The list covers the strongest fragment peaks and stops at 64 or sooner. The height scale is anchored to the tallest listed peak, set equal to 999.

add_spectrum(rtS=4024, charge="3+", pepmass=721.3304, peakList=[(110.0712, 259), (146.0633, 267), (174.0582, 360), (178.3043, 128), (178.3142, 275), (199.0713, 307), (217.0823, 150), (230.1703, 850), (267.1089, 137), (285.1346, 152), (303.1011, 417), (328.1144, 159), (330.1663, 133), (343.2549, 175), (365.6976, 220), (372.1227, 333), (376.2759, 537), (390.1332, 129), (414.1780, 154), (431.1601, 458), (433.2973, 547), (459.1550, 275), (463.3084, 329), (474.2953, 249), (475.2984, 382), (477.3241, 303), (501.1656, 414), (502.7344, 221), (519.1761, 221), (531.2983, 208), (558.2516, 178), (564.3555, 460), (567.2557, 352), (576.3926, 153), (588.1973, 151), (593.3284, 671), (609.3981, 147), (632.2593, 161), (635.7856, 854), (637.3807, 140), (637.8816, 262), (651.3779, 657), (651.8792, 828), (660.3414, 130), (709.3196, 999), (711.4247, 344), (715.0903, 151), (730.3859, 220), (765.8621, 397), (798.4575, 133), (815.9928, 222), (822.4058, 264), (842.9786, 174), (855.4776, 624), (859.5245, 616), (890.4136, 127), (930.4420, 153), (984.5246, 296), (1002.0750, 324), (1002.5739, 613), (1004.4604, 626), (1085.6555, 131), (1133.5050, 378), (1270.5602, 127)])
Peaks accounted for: y1 +K(+229.16) 376.2759; y2 +G 433.2973; y3 +C(+57.02) 593.3284; y4 +H 730.3859; y4²⁺ 365.6976; y5 +C(+57.02) 890.4136; y7 +GG 1004.4604; y7²⁺ 502.7344; y8 +E 1133.5050; y8²⁺ 567.2557; y9 +H 1270.5602; y9²⁺ 635.7856; y10²⁺ +F 709.3196; y11²⁺ +I 765.8621; y12²⁺ +L 822.4058; y14²⁺ +SE 930.4420; b1 +(+42.01)-M 174.0582; b2 +E 303.1011; b3 +S 390.1332; b4 +E 519.1761; b5 +L 632.2593; y8-H2O²⁺ 558.2516; b3-H2O 372.1227; b4-H2O 501.1656; a1 146.0633; int(ES-H2O) 199.0713; int(ES) 217.0823; int(HE) 267.1089; int(FH) 285.1346; int(SEL) 330.1663; int(FHE) 414.1780; imm. H 110.0712; tag ion 230.1703
Putative IDs:
  (+42.01)-MESELIFHEGGC(+57.02)HC(+57.02)GK(+229.16)	high, 99%
Modifications: acetylation on the N-terminus, carbamidomethylation on C12, carbamidomethylation on C14 and a TMT 6/10/11-plex tag on K16
Formula: C88[13C]4H141N24[15N]O29S3
Share of listed intensity explained: 54%
Bonds covered: 14 of 15
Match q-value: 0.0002
Measured neutral mass: 2160.969 Da
Likely co-fragmented peptide: (+229.16)-SVDEVNAK(+229.16)PWVTK(+229.16) (3+), giving y2 477.3241; b3 531.2983; y3 576.3926; b4 660.3414; y5 859.5245

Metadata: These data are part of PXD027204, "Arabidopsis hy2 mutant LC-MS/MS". The sample was obtained from Arabidopsis thaliana. Recorded for this sample: strain: Col-4; material: seedlings; genotype: wild type; medium: half-strength Murashige and Skoog, 1% sucrose, agar; fraction: 5. Proteolytic enzyme: trypsin. The spectra come from Orbitrap Fusion Lumos, and fragmentation was by HCD.